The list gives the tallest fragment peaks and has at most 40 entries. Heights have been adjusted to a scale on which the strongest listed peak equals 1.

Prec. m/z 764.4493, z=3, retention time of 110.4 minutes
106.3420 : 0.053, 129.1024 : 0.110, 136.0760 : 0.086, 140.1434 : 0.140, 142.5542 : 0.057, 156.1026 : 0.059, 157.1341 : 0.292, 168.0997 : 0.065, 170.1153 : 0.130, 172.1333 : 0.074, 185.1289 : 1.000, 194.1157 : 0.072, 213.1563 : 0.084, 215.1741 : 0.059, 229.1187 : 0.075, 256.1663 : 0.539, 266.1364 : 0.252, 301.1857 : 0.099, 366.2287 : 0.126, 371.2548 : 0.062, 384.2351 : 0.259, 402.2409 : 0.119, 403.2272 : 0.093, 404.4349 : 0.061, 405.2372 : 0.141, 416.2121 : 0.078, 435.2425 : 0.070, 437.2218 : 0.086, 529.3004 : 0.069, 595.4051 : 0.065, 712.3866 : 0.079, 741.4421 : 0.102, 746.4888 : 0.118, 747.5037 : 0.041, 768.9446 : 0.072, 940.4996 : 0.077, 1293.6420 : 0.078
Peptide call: LAAIVEIIDQK(gg)K(gg)VLIDGPK
Posterior probability: 0.25
Could also be: none in contention
Neutral mass: 2290.326 Da
Explained peaks: 129.1024 y_1-H2O, 157.1341 a_2, 185.1289 b_2, 229.1187 VE internal, 256.1663 b_3, 301.1857 y_3, 416.2121 y_4, 529.3004 y_5, 741.4421 y_7

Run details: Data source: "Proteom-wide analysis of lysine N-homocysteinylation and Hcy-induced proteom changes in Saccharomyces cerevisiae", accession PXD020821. The protein sample was treated with trypsin for digestion. Instrument for these spectra: Q Exactive.